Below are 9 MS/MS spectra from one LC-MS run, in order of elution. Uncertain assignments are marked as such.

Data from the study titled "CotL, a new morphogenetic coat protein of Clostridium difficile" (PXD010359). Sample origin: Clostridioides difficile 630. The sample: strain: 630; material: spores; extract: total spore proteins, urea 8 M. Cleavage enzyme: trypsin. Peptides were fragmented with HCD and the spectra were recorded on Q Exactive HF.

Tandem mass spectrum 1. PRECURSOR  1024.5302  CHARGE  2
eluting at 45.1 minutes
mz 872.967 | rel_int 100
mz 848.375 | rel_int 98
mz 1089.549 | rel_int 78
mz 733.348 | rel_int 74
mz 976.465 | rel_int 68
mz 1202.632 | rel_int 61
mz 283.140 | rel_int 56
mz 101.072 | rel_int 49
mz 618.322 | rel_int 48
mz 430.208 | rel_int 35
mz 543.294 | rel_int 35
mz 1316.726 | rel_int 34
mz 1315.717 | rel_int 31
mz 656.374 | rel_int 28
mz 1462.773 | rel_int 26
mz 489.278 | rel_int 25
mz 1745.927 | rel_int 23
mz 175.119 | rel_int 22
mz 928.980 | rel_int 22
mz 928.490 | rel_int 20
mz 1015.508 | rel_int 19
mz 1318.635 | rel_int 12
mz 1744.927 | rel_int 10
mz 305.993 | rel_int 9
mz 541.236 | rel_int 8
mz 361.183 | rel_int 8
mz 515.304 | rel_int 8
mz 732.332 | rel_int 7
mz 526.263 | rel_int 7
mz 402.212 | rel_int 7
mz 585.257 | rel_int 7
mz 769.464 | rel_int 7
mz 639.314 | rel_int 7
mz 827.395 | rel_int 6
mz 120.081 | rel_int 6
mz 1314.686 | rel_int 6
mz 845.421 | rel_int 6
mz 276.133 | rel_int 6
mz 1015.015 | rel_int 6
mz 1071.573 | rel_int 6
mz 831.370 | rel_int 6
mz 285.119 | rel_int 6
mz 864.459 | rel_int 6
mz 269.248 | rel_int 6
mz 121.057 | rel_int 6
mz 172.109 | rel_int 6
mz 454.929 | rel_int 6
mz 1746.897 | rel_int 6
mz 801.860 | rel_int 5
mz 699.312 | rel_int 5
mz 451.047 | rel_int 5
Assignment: SSQPGQFIIIKN[Deamidated]DEKGER picked at isotope +1 (very likely, 90%)
Marked peaks:
mz,ion
101.072,imm Q
120.081,imm F
175.119,y1
276.133,int. QF
283.140,int. QPG
285.119,b3-H2O
361.183,y3
430.208,int. PGQF
489.278,y4
543.294,int. PGQFI
585.257,b6
618.322,y5
656.374,int. PGQFII
732.332,b7
733.348,y6
827.395,b8-H2O
845.421,b8
848.375,y7
864.459,y15-NH3++
872.967,y15++
928.490,y16-NH3++
976.465,y8
1015.015,precursor-H2O++
1015.508,precursor-NH3++
1071.573,b10
1089.549,y9
1202.632,y10
1314.686,b12
1315.717,y11
1316.726,y11 M+1
1462.773,y12
1744.927,y15
1745.927,y15 M+1

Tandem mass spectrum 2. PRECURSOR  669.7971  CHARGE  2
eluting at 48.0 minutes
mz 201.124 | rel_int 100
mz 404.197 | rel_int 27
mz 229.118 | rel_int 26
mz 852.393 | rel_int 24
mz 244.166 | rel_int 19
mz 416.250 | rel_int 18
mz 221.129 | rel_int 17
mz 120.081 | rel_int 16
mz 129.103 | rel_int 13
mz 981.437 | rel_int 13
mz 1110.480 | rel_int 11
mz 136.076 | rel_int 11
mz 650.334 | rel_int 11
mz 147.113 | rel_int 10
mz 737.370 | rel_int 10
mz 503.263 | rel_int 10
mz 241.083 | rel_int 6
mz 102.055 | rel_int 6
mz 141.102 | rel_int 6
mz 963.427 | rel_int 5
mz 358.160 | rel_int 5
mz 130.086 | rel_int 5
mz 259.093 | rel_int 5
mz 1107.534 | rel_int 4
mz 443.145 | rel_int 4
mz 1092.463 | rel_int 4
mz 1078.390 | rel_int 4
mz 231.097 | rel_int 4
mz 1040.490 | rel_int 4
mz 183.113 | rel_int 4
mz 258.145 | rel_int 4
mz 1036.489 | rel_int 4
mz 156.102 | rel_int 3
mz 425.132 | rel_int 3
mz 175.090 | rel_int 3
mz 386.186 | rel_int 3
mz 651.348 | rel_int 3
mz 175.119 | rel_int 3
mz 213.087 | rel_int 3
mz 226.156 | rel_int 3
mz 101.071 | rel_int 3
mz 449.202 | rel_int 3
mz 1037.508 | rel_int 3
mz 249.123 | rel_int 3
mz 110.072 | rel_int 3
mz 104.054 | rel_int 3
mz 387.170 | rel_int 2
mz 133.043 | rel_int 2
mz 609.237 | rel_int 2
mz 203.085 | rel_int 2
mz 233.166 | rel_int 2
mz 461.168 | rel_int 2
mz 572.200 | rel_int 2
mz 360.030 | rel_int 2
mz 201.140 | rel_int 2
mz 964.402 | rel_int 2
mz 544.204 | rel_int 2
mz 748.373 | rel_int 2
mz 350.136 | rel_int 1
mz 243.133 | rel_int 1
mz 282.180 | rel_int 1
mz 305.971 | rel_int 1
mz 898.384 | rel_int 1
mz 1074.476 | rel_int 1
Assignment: DIEEN[Deamidated]SFVC[Carbamidomethyl]PK (near certain, 99%)
Marked peaks:
mz,ion
102.055,imm E
120.081,imm F
129.103,y1-H2O
130.086,y1-NH3
133.043,imm C(cam)
147.113,y1
201.124,a2
226.156,y2-H2O
229.118,b2
231.097,int. EE-CO
241.083,int. EE-H2O
243.133,int. IE
244.166,y2
259.093,int. EE
350.136,int. N[Deamidated]SF
358.160,b3
386.186,y3-H2O
387.170,y3-NH3
404.197,y3
449.202,int. N[Deamidated]SFV
503.263,y4
650.334,y5
737.370,y6
852.393,y7
963.427,y8-H2O
964.402,y8-NH3
981.437,y8
1092.463,y9-H2O
1110.480,y9

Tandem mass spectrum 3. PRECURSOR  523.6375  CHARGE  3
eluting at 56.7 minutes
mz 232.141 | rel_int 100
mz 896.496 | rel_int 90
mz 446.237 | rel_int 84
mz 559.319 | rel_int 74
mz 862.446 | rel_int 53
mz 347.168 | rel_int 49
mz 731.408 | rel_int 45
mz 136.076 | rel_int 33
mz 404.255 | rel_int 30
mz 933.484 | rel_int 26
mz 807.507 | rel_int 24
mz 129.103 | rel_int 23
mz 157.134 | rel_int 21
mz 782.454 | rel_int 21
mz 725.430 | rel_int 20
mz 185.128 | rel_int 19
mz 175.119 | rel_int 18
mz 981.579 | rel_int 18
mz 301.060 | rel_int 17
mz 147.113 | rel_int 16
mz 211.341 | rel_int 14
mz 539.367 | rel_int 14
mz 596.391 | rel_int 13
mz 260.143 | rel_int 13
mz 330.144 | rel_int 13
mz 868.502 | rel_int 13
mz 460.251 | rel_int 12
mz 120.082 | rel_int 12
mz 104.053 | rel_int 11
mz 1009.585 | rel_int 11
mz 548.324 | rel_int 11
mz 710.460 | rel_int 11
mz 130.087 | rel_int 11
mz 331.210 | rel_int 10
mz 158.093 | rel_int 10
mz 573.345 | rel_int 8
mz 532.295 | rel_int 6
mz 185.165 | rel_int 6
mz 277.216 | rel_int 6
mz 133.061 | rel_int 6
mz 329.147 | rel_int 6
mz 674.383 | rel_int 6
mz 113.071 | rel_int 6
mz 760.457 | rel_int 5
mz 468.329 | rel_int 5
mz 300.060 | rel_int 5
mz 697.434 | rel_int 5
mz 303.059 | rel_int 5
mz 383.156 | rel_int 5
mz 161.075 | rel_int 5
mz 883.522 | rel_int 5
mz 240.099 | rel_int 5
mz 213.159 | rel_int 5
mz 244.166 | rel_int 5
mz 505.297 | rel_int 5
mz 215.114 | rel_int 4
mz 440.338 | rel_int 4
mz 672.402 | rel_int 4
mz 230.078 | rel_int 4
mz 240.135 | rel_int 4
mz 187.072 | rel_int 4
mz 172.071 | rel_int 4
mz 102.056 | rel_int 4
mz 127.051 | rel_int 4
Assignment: VRLVAGEGNILVN[Deamidated]GR picked at isotope +1 (very likely, 90%)
Marked peaks:
mz,ion
102.056,imm E
158.093,y1-NH3
172.071,int. GN
175.119,y1
185.165,int. LV-CO
187.072,int. GE
213.159,int. LV
215.114,y2-NH3
232.141,y2
330.144,y3-NH3
347.168,y3
440.338,a4
446.237,y4
468.329,b4
505.297,b10++
539.367,b5
559.319,y5
596.391,b6
672.402,y6
697.434,a7
725.430,b7
782.454,b8
868.502,a9
896.496,b9
1009.585,b10

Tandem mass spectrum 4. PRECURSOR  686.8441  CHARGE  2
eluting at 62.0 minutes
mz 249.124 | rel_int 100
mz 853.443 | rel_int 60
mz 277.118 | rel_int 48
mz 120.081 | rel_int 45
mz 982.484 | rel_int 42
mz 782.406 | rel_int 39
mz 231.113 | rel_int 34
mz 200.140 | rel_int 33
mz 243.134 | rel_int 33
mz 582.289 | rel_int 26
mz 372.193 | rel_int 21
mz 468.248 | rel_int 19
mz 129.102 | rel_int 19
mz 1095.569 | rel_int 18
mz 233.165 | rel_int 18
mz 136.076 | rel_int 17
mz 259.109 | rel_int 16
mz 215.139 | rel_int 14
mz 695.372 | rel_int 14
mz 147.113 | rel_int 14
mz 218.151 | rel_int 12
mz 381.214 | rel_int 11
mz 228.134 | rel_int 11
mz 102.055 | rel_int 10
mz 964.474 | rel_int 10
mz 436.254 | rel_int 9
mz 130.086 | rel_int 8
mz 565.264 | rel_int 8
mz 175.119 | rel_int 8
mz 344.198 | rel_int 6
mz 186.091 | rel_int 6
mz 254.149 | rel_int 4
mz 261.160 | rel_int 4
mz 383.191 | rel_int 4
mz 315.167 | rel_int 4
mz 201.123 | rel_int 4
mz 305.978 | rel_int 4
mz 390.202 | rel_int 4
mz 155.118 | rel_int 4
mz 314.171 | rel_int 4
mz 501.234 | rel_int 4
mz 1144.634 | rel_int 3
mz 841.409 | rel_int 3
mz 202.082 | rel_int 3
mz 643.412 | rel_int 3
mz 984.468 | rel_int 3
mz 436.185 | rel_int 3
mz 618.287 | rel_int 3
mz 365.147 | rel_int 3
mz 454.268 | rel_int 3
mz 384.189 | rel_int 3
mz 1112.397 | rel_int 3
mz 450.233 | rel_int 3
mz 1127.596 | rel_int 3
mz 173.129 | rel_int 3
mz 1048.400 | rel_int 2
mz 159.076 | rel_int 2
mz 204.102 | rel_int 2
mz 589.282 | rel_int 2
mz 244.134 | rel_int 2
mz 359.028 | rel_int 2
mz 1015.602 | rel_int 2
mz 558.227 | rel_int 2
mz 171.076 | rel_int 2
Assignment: EFLEASINSYAK picked at isotope +1 (near certain, 99%)
Marked peaks:
mz,ion
102.055,a1
120.081,imm F
129.102,y1-H2O
130.086,y1-NH3
136.076,imm Y
147.113,y1
159.076,int. AS
200.140,y2-H2O
201.123,y2-NH3
202.082,int. NS
215.139,int. LE-CO
218.151,y2
228.134,int. IN
233.165,int. FL-CO
243.134,int. LE
249.124,a2
259.109,b2-H2O
261.160,int. FL
277.118,b2
314.171,int. LEA
315.167,int. SIN
365.147,int. NSY
372.193,b3-H2O
381.214,y3
383.191,y7-NH3++
390.202,b3
436.185,int. NSYA
450.233,y4-H2O
468.248,y4
501.234,b4-H2O
565.264,y5-NH3
582.289,y5
695.372,y6
782.406,y7
853.443,y8
964.474,y9-H2O
982.484,y9
1095.569,y10

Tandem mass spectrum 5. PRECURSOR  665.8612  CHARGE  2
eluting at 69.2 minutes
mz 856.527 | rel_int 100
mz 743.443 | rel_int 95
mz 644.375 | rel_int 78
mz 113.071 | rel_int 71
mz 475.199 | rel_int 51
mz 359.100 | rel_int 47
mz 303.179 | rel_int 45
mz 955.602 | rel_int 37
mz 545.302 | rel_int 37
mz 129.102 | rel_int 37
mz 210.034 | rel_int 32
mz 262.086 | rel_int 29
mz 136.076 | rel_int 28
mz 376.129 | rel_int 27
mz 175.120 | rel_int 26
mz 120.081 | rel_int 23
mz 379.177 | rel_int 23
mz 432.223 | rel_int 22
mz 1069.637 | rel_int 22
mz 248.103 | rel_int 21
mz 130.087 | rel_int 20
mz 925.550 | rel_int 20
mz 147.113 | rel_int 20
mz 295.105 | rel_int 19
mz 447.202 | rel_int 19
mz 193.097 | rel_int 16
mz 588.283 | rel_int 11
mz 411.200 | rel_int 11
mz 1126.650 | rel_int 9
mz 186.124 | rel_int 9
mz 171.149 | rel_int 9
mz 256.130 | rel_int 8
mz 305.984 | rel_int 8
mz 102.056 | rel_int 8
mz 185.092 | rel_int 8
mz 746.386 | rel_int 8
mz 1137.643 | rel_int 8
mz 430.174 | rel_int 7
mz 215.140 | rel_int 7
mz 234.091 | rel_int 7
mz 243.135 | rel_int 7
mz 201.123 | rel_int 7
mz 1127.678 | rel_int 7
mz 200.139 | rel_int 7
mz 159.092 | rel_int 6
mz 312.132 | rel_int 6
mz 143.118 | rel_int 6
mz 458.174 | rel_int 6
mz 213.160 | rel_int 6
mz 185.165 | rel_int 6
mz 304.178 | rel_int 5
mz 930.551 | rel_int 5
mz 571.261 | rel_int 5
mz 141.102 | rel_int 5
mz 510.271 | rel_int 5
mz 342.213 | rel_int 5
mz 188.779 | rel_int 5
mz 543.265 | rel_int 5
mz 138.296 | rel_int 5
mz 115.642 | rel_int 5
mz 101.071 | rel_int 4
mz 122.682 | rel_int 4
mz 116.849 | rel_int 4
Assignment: [Carbamidomethyl]-M[Oxidation]GNVLVVIEQR (likely, 70%)
Marked peaks:
mz,ion
101.071,imm Q
102.056,imm E
175.120,y1
185.165,int. VL-CO
213.160,int. VL
215.140,int. IE-CO
234.091,a2
243.135,int. IE
262.086,b2
303.179,y2
312.132,b3-CH4SO
359.100,b3-NH3
376.129,b3
411.200,b4-CH4SO
432.223,y3
447.202,a4
458.174,b4-NH3
475.199,b4
545.302,y4
571.261,b5-NH3
588.283,b5
644.375,y5
743.443,y6
856.527,y7
955.602,y8
1069.637,y9

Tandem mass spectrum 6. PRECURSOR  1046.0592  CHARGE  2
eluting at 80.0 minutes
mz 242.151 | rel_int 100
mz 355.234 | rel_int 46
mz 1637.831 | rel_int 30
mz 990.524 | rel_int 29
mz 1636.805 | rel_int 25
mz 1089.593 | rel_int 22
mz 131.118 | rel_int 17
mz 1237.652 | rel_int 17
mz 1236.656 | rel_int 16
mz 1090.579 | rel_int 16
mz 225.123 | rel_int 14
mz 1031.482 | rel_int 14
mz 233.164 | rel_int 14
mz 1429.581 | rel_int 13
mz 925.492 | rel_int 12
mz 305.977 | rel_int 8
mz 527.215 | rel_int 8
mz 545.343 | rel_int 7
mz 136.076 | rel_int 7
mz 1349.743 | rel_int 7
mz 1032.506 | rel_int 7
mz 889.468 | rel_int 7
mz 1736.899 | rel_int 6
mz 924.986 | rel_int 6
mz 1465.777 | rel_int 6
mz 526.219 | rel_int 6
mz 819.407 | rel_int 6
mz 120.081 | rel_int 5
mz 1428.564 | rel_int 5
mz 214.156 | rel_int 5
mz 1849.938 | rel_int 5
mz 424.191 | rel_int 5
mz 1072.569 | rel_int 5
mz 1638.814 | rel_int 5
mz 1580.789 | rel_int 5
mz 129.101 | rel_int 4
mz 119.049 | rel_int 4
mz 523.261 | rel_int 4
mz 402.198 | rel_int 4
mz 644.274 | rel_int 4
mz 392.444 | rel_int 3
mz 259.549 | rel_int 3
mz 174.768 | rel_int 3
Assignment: LQLVGDDLFVTNTERLEK picked at isotope +1 (near certain, 99%)
Marked peaks:
mz,ion
120.081,imm F
129.101,y1-H2O
214.156,a2
225.123,b2-NH3
242.151,b2
355.234,b3
545.343,y4
889.468,y7
924.986,y16++
925.492,y16++ M+1
990.524,y8
1072.569,y9-NH3
1089.593,y9
1236.656,y10
1237.652,y10 M+1
1349.743,y11
1636.805,y14

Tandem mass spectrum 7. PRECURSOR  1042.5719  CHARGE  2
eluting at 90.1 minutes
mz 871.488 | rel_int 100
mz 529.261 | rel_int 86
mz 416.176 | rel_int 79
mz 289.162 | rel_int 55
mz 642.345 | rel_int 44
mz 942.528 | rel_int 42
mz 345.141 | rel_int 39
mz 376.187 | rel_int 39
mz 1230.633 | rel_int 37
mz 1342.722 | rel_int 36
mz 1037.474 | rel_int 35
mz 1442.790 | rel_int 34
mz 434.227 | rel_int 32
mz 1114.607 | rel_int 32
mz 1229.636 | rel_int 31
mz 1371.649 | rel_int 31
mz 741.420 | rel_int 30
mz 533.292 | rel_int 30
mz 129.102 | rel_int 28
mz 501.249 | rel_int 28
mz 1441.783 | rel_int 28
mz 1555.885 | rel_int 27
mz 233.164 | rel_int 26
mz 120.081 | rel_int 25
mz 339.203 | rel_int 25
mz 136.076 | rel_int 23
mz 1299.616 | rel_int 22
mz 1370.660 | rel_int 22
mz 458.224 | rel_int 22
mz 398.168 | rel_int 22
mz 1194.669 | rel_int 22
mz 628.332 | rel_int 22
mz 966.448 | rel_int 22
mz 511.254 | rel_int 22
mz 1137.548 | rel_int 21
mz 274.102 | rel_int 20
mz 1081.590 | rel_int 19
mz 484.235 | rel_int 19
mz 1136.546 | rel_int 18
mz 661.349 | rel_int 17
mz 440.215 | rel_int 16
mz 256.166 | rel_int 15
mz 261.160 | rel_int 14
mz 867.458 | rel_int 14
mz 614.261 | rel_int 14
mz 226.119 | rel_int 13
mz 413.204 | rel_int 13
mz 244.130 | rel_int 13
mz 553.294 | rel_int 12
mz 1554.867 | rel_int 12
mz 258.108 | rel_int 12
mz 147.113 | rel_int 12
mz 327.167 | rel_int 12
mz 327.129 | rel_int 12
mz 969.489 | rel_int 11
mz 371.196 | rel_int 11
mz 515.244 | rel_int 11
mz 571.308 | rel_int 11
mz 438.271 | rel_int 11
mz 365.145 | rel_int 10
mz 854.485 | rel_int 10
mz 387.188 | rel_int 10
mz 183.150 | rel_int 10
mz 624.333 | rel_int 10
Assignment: ASDAAIIVIDATAPIQVGTEK picked at isotope +1 (near certain, 99%)
Marked peaks:
mz,ion
129.102,y1-H2O
147.113,y1
226.119,int. ATA-H2O
244.130,int. ATA
256.166,int. AAI
258.108,int. DAA
274.102,b3
327.129,b4-H2O
339.203,int. PIQ
345.141,b4
387.188,int. VGTE
398.168,b5-H2O
416.176,b5
434.227,y4
438.271,int. PIQV
511.254,b6-H2O
529.261,b6
533.292,y5
624.333,b7-H2O
642.345,b7
661.349,y6
741.420,b8
854.485,b9
871.488,y8
942.528,y9
1114.607,y11
1229.636,y12
1230.633,y12 M+1
1342.722,y13
1441.783,y14
1442.790,y14 M+1
1554.867,y15

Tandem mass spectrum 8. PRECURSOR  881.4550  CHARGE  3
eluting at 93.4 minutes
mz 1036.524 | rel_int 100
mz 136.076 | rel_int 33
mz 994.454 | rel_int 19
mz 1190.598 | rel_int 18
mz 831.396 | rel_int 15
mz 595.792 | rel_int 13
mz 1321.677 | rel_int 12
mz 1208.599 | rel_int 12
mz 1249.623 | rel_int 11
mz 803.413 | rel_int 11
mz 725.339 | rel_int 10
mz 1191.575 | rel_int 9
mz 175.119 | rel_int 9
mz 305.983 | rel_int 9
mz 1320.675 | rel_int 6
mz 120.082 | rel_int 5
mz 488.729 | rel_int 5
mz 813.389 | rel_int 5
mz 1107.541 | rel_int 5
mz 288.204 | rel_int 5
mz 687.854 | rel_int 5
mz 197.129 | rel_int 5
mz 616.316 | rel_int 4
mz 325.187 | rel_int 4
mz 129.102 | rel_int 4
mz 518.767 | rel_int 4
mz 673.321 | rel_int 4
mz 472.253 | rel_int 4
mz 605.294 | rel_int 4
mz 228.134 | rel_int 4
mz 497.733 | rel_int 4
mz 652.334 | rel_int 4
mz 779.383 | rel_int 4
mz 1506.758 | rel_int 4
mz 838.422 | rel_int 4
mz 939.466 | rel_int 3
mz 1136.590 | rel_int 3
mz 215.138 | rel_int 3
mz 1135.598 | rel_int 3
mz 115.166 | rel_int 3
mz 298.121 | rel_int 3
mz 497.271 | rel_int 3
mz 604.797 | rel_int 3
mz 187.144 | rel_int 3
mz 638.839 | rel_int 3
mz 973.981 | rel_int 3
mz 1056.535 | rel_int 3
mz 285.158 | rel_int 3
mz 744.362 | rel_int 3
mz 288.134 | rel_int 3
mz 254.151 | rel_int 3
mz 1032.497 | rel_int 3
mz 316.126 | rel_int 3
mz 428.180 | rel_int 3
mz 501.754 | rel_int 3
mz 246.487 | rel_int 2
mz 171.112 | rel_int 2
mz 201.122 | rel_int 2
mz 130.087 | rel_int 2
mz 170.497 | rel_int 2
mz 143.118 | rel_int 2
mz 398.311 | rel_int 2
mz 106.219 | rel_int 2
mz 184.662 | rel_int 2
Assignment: RLGGSSDASYLTIANVPTIC[Carbamidomethyl]SFGVR picked at isotope +1 (near certain, 99%)
Marked peaks:
mz,ion
120.082,imm F
136.076,imm Y
143.118,int. LG-CO
171.112,int. LG
175.119,y1
187.144,int. LT-CO
197.129,int. VP
215.138,int. LT
228.134,int. LGG
285.158,int. ANV
488.729,b10-H2O++
497.733,b10++
518.767,y9++
595.792,b12-H2O++
604.797,b12++
605.294,b12++ M+1
616.316,y11-H2O++
652.334,b13-H2O++
673.321,b7
687.854,b14-H2O++
725.339,y6
744.362,b8
803.413,b16++
813.389,b9-H2O
831.396,b9
838.422,y7
939.466,y8
994.454,b10
1036.524,y9
1107.541,b11
1135.598,y10
1191.575,b12-NH3
1208.599,b12
1249.623,y11
1320.675,y12
1321.677,b13
1506.758,b15

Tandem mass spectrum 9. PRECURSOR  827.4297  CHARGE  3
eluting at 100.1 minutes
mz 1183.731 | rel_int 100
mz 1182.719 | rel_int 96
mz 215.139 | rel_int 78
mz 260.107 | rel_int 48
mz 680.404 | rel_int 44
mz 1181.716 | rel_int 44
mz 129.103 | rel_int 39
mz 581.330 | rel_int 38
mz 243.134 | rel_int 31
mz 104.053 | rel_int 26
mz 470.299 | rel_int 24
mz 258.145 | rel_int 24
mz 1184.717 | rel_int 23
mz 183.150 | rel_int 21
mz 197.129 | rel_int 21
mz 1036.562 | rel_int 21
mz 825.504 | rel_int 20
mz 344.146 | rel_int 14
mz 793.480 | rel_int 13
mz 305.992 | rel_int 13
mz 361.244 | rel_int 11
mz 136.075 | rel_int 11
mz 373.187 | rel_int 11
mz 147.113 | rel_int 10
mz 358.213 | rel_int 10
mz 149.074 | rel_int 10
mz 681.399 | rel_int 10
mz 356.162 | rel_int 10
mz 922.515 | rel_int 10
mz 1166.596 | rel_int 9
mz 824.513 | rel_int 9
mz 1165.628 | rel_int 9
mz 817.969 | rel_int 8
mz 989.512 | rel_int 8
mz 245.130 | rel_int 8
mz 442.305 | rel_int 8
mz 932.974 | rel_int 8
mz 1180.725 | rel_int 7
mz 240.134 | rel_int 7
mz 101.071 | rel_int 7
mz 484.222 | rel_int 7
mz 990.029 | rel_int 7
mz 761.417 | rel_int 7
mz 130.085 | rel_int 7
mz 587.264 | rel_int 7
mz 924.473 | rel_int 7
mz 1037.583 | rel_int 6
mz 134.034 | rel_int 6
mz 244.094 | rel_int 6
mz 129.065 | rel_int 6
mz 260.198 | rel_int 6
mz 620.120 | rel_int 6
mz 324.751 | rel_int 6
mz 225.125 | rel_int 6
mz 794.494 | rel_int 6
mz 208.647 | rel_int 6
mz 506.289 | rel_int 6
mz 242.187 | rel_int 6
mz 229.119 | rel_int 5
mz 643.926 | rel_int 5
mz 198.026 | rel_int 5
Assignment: EIMQIDDLKDIENEIVGYTLK picked at isotope +1 (near certain, 99%)
Marked peaks:
mz,ion
101.071,imm Q
104.053,imm M
129.103,y1-H2O
130.085,y1-NH3
136.075,imm Y
147.113,y1
215.139,a2
225.125,b2-H2O
242.187,y2-H2O
243.134,b2
260.198,y2
344.146,int. IDD
356.162,b3-H2O
361.244,y3
470.299,int. LKDI
484.222,b4-H2O
506.289,y4-H2O
581.330,y5
680.404,y6
761.417,y13++
793.480,y7
817.969,y14++
922.515,y8
924.473,y16-NH3++
932.974,y16++
989.512,y17++
1036.562,y9
1165.628,y10
1166.596,y20-H2O++